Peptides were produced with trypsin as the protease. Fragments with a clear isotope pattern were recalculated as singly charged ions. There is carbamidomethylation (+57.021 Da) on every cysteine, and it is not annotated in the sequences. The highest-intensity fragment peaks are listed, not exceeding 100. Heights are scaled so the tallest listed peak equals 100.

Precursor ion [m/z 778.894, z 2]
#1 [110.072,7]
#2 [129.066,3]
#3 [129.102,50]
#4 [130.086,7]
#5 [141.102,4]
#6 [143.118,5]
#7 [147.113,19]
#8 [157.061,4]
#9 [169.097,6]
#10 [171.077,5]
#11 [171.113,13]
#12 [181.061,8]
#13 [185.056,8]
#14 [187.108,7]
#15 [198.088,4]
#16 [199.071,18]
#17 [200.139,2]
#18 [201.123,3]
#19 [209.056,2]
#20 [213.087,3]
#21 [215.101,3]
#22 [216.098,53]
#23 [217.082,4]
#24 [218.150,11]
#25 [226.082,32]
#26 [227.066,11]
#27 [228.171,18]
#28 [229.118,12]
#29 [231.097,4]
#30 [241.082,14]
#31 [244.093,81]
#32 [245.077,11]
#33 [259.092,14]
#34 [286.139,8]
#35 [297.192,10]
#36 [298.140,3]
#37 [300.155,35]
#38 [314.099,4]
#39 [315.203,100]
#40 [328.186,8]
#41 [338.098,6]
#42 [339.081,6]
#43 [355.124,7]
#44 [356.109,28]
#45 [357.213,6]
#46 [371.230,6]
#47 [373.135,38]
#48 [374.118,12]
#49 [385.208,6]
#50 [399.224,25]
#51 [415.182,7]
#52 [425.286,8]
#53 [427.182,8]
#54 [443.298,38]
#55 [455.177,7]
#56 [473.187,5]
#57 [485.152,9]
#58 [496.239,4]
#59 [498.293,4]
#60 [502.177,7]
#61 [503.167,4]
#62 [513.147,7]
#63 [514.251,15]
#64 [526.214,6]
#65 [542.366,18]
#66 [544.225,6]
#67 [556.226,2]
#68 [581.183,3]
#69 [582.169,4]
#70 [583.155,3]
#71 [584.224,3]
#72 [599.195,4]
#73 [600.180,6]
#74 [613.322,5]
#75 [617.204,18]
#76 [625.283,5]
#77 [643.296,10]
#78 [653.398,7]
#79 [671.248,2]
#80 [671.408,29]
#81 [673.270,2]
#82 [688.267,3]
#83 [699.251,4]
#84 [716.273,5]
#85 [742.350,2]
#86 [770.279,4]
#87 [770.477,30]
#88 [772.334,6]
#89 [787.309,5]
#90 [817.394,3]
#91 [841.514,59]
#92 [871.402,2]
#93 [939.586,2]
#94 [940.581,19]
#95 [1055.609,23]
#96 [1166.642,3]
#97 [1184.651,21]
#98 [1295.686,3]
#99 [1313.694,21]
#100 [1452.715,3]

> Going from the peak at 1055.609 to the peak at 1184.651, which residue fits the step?
They sit 129.042 apart, and that matches glutamate (E) (residue mass 129.043).

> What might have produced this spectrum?
NEEEDVAVEVKPAK (0.99)

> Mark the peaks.
129.102  y1-H2O
130.086  y1-NH3
141.102  PA-CO internal
143.118  VA-CO internal
147.113  y1
169.097  PA internal
171.113  VA internal
187.108  DV-CO internal
200.139  y2-H2O
201.123  y2-NH3
215.101  DV internal
216.098  a2
217.082  ED-CO internal
218.150  y2
226.082  b2-H2O
227.066  b2-NH3
228.171  VK internal
229.118  VE internal
231.097  EE-CO internal
241.082  EE-H2O internal
244.093  b2
245.077  ED internal
259.092  EE internal
286.139  DVA internal
297.192  y3-H2O
300.155  AVE internal
315.203  y3
328.186  VEV internal
355.124  b3-H2O
356.109  b3-NH3
357.213  EVK internal
373.135  b3
374.118  EED internal
385.208  DVAV internal
399.224  VAVE internal
415.182  EDVA internal
425.286  y4-H2O
443.298  y4
473.187  EEDV internal
485.152  b4-NH3
502.177  b4
542.366  y5
599.195  b5-H2O
600.180  b5-NH3
617.204  b5
653.398  y6-H2O
671.408  y6
699.251  b6-NH3
716.273  b6
770.279  b7-NH3
770.477  y7
787.309  b7
841.514  y8
940.581  y9
1055.609  y10
1166.642  y11-H2O
1184.651  y11
1295.686  y12-H2O
1313.694  y12

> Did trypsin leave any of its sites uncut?
Missed sites: 0.

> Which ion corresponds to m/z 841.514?
The ion y8 gives the peak at m/z 841.514; it corresponds to the last 8 residues (AVEVKPAK), charge 1+.